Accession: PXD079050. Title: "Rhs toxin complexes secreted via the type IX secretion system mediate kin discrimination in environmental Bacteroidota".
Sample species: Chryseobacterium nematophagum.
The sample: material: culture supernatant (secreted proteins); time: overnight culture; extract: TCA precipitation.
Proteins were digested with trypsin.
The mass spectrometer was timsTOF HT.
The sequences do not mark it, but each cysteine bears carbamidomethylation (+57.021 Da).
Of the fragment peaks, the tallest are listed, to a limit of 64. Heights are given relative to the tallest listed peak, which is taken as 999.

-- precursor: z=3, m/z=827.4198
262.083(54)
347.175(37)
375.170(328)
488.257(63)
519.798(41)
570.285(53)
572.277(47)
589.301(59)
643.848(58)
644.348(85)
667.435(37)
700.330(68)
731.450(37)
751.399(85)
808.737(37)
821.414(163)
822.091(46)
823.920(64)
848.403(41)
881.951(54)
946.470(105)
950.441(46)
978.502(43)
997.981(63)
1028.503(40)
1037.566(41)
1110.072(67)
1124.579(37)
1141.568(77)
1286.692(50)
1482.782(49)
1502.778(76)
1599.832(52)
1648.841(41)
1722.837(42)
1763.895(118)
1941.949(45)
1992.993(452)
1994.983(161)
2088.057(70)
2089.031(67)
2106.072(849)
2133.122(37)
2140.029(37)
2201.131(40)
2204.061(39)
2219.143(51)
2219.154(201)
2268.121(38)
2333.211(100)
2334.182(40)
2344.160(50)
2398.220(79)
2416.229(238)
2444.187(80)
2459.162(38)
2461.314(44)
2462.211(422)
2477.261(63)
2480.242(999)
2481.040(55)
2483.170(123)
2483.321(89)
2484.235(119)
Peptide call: M[Oxidation]NILTENFNTPYHSAPFNIIK
Confidence: 99%
Not ruled out: none
Modifications: oxidation on M1
Theoretical neutral mass: 2479.2206 Da
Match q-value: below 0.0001
Neutral mass: 2479.238 Da
Stretches of unproven order: N9-T10, P11-A15, P16-K21
Assigned peaks: b(2) (262.083); a(3) (347.175); b(3) (375.170); b(4) (488.257); b(5)-NH3 (572.277); b(5) (589.301); y(11)++ (643.848); y(11)++ 13C (644.348); b(6)-H2O (700.330); y(6) (731.450); y(13)++ (751.399); precursor-H2O+++ (821.414); y(15)++ (881.951); y(16)++ (946.470); y(19)++ (1110.072); y(11) (1286.692); y(14) (1648.841); y(17) (1992.993); y(18)-H2O (2088.057); y(18)-NH3 (2089.031); y(18) (2106.072); y(19)-H2O (2201.131); y(19) (2219.154); y(20) (2333.211); precursor (2480.242)